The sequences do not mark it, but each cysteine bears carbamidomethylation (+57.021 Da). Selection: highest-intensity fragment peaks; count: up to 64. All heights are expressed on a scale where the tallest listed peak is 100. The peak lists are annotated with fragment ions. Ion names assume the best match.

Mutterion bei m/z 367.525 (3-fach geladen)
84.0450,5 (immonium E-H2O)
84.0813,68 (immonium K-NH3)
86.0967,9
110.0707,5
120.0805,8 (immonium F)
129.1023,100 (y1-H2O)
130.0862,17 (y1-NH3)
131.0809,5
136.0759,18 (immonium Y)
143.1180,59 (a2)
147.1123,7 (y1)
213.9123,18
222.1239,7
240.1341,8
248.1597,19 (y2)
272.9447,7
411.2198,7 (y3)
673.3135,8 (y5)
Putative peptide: AVEKFDYTK
Probability: 0.99
PTMs: none; Backbone bonds with an ion: 4 of 8; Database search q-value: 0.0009; Precursor neutral mass: 1099.553 Da

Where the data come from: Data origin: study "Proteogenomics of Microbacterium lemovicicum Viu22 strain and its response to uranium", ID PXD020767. Sample species: Microbacterium sp. LEw-1055. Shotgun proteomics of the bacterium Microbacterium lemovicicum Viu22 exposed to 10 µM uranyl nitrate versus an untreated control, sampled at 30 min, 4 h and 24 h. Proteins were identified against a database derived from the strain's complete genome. Experimental condition: strain: Viu22. Cleaved with trypsin. Data were collected on Q Exactive HF.